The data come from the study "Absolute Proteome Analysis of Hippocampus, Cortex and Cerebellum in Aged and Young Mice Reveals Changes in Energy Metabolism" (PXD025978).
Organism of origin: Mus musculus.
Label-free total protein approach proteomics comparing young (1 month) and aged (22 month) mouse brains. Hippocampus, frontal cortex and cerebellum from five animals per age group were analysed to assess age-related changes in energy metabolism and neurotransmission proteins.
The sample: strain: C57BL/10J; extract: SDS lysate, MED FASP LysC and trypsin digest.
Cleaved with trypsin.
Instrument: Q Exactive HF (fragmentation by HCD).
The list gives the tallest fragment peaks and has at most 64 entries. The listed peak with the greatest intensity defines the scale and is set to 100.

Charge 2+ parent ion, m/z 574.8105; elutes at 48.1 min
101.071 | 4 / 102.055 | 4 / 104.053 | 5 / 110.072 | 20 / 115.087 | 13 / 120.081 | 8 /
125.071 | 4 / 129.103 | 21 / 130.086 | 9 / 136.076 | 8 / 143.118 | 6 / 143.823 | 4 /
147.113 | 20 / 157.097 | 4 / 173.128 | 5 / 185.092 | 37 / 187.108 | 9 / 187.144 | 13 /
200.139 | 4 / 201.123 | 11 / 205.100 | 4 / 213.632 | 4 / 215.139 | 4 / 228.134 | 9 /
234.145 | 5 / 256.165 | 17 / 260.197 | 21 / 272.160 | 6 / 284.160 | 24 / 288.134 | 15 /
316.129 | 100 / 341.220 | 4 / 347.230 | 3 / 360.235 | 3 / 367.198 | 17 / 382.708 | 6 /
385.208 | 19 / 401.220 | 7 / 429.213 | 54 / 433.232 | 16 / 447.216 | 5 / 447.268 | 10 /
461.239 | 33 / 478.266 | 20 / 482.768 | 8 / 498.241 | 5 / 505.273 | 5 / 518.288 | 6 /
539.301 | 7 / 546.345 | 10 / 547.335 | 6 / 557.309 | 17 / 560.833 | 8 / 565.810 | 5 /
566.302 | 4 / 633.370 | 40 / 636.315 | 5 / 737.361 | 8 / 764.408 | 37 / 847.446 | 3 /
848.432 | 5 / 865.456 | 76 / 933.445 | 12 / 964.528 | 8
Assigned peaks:
y1 +K 147.113
y3 +GR 360.235
y4 +S 447.268
y6 +SV 633.370
y7 +M 764.408
y7^2+ 382.708
y8 +T 865.456
y8^2+ 433.232
y9 +V 964.528
y9^2+ 482.768
y10^2+ +A 518.288
b2 +[+42.0106]-AA 185.092
b3 +V 284.160
b4 +T 385.208
y1-H2O 129.103
y1-NH3 130.086
y8-H2O 847.446
y8-NH3 848.432
b4-H2O 367.198
b5-H2O 498.241
a2 157.097
a3 256.165
int(VT-CO) 173.128
int(SV) 187.108
int(VT) 201.123
int(AVT) 272.160
imm. M 104.053
Peptide: [+42.0106]-AAVTMSVSGRK
Match probability: 0.99
Mods: acetylation on the N-terminus
Share of listed intensity explained: 48%
Bonds covered: 8 of 10
Protein: Myosin-14 (Myh14, Q6URW6)
Location: 2-12
Neutral mass: 1147.606 Da
Residues whose order the peaks leave open: S6-V7, G9-R10